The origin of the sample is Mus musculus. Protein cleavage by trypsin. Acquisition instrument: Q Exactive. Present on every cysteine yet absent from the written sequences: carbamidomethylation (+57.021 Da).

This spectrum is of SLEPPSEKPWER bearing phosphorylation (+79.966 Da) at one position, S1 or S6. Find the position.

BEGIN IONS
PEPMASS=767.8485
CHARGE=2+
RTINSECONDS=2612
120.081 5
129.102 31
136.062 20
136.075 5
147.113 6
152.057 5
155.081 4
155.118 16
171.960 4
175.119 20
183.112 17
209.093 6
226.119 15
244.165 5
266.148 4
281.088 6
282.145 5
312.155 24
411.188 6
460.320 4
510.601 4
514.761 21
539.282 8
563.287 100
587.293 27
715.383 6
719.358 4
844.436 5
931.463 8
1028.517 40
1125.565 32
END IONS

ion(s): y9++ at 563.287, y8 at 1028.517 and y9 at 1125.565 | fits: S1 | does not fit: S6. It is on S1, making the peptide S[Phospho]LEPPSEKPWER.

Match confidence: 99%
Peak annotations: 175.119 = y1, 183.112 = b2-H3PO4, 281.088 = b2, 282.145 = int(PPS), 312.155 = b3-H3PO4, 411.188 = int(EPPS), 514.761 = y8++, 539.282 = int(PPSEK), 563.287 = y9++, 587.293 = y4, 715.383 = y5, 844.436 = y6, 931.463 = y7, 1028.517 = y8, 1125.565 = y9